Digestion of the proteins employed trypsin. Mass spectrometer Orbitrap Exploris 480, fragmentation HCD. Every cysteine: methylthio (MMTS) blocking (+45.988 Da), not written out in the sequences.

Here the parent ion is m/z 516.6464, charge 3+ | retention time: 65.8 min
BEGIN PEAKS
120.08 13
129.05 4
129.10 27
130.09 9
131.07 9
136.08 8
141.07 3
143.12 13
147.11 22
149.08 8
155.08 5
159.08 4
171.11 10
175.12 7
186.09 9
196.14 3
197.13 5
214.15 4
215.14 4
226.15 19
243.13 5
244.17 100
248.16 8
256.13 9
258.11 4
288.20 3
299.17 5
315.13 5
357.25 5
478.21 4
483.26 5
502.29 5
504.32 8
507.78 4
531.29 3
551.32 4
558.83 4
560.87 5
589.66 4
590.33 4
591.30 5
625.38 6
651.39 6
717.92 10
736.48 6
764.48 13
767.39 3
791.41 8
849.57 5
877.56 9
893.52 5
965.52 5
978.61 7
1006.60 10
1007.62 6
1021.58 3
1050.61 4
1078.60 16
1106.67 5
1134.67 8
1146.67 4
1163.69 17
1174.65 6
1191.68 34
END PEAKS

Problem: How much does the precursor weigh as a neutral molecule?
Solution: A neutral mass of 1546.917 Da follows from (m/z − 1.00728) × 3.

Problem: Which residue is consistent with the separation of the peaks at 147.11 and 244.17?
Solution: It works out to 97.06, which fits proline (P) (residue mass 97.05).

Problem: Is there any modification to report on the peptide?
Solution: No, there is none to report.

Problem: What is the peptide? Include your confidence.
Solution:
- LGQELGNRPLIIPK - 0.99

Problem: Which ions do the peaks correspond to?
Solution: y1 at 147.11, y2 at 244.17, y3 at 357.25, y9++ at 504.32, y10++ at 560.87, y11++ at 625.38, y13++ at 717.92, b2 at 171.11, b3 at 299.17, b9 at 965.52, b9++ at 483.26, b10 at 1078.60, b11 at 1191.68, y1-H2O at 129.10, y1-NH3 at 130.09, y2-H2O at 226.15, b10-NH3++ at 531.29, b11-NH3 at 1174.65, a2 at 143.12, a10 at 1050.61, a11 at 1163.69, int. GQ at 186.09, int. EL-CO at 215.14, int. EL at 243.13, int. QE at 258.11, int. GQE at 315.13

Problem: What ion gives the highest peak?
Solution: Ion: y2. m/z: 244.17. Corresponds to the last 2 residues (PK), charge 1+.